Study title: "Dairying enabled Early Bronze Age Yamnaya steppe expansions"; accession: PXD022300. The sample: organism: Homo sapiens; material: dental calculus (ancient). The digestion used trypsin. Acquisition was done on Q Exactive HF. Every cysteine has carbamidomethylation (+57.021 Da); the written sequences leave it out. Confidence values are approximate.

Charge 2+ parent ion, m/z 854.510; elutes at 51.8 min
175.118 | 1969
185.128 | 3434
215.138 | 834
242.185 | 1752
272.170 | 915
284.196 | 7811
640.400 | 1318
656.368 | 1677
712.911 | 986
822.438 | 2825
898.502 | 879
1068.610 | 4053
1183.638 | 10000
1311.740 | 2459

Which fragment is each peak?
{"175.12": "y1+ +R", "272.17": "y2+ +P", "898.50": "y8+", "1068.61": "y10+ +GL", "1183.64": "y11+ +D", "1311.74": "y12+ +K", "656.37": "y12++", "712.91": "y13++ +L", "185.13": "b2+ +IA", "284.20": "b3+ +V", "640.40": "b6+ +LKD", "242.19": "LK internal"}

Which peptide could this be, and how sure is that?
1. IAVLKDGLLQQVGTPR: 0.99

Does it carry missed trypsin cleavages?
Cleavage did not occur after K5; the total is 1.

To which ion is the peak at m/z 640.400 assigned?
At m/z 640.400: b6+, corresponding to the first 6 residues (IAVLKD), charge 1+.